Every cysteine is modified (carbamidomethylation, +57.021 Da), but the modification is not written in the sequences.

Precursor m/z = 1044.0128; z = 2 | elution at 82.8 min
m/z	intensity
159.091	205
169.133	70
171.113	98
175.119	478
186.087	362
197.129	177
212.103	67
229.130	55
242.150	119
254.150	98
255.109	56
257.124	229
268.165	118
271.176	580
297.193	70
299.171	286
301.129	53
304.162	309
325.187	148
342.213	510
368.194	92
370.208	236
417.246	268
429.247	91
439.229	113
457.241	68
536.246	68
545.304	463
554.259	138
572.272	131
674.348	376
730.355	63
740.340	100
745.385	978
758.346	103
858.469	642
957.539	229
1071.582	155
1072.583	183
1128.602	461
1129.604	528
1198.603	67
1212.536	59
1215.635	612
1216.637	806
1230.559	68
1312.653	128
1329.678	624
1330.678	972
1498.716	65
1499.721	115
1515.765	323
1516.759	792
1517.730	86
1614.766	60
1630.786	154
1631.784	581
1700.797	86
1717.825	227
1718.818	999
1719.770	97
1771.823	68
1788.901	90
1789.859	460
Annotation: 159.091 imm(W) | 171.113 int GL | 175.119 y1 | 186.087 b3 | 242.150 int QI | 271.176 a4 | 299.171 b4 | 301.129 int WN | 304.162 y2 | 342.213 a5 | 370.208 b5 | 417.246 y3 | 429.247 a6 | 439.229 b6-H2O | 457.241 b6 | 545.304 y4 | 554.259 b7-H2O | 572.272 b7 | 674.348 y5 | 730.355 a8 | 740.340 b8-H2O | 745.385 y6 | 758.346 b8 | 858.469 y7 | 957.539 y8 | 1071.582 y9 | 1072.583 y9 isotope | 1128.602 y10 | 1129.604 y10 isotope | 1198.603 y11-NH3 | 1212.536 b13-NH3 | 1215.635 y11 | 1216.637 y11 isotope | 1312.653 y12-NH3 | 1329.678 y12 | 1330.678 y12 isotope | 1515.765 y13 | 1630.786 y14 | 1700.797 y15-NH3 | 1717.825 y15 | 1771.823 y16-NH3
Hits: {"GAGLASDWNSGNVIAEQIER": 0.99}
Chemical formula: C88H139N27O32
Calculated mass: 2086.0079 Da
Bond coverage: 17 of 19
Stretches of unproven order: G1-G3

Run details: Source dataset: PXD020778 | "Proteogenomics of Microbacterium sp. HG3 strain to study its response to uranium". Sample species: Microbacterium sp. Recorded for this sample: strain: HG3. Peptides were generated by digestion with trypsin. The mass spectrometer used for acquisition was Q Exactive HF.